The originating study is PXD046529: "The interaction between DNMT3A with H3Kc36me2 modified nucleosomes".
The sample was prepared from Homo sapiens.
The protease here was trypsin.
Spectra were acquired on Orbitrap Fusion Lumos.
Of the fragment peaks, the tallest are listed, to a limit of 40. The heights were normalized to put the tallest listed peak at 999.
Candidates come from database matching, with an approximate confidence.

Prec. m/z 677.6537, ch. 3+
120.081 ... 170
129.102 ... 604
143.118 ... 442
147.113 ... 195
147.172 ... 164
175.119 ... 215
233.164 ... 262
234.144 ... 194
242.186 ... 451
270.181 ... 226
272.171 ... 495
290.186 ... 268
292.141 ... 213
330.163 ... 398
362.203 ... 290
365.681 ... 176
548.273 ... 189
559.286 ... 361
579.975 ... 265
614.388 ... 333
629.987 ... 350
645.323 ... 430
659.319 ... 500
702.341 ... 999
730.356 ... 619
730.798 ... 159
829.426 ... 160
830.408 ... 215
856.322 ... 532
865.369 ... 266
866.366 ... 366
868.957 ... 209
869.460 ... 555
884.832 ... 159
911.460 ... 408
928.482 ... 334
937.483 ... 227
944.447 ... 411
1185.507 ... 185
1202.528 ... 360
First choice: [+57.0215]-VIAGM[+15.9949]NAVEENQGPGESQK
P(correct): 60%
Annotated peaks:
120.081 ... 170 unassigned
129.102 ... 604 a(1)
143.118 ... 442 unassigned
147.113 ... 195 y(1)
147.172 ... 164 unassigned
175.119 ... 215 unassigned
233.164 ... 262 unassigned
234.144 ... 194 unassigned
242.186 ... 451 a(2)
270.181 ... 226 b(2)
272.171 ... 495 unassigned
290.186 ... 268 unassigned
292.141 ... 213 unassigned
330.163 ... 398 unassigned
362.203 ... 290 y(3)
365.681 ... 176 unassigned
548.273 ... 189 y(5)
559.286 ... 361 unassigned
579.975 ... 265 unassigned
614.388 ... 333 unassigned
629.987 ... 350 unassigned
645.323 ... 430 y(6)
659.319 ... 500 b(6)
702.341 ... 999 y(7)
730.356 ... 619 b(7)
730.798 ... 159 unassigned
829.426 ... 160 b(8)
830.408 ... 215 y(8)
856.322 ... 532 unassigned
865.369 ... 266 unassigned
866.366 ... 366 unassigned
868.957 ... 209 unassigned
869.460 ... 555 unassigned
884.832 ... 159 unassigned
911.460 ... 408 unassigned
928.482 ... 334 unassigned
937.483 ... 227 unassigned
944.447 ... 411 y(9)
1185.507 ... 185 y(11)-NH3
1202.528 ... 360 y(11)